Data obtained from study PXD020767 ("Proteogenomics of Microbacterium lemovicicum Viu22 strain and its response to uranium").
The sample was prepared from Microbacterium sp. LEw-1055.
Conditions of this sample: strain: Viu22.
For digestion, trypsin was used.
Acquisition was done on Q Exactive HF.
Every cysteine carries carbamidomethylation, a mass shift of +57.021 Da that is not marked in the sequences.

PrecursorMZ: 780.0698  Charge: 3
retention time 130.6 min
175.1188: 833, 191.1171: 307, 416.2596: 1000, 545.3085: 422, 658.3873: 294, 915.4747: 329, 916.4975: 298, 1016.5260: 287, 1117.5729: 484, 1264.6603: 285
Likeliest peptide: FASQDEAIVIFTTEQLEGALR
Estimated confidence: 0.90
PTMs: none; Elemental formula: C104H164N26O35; Theoretical neutral mass: 2337.1852 Da; Error: +1.0 ppm; Share of listed intensity explained: 93%; Cleavages seen: 8 of 20; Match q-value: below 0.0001; Order taken from the database: F1-I10, E14-Q15, G18-L20
Ion assignments:
175.1188: 833 [y_1], 191.1171: 307 [a_2], 416.2596: 1000 [y_4], 545.3085: 422 [y_5], 658.3873: 294 [y_6], 915.4747: 329 [y_8], 916.4975: 298 [n/a], 1016.5260: 287 [y_9], 1117.5729: 484 [y_10], 1264.6603: 285 [y_11]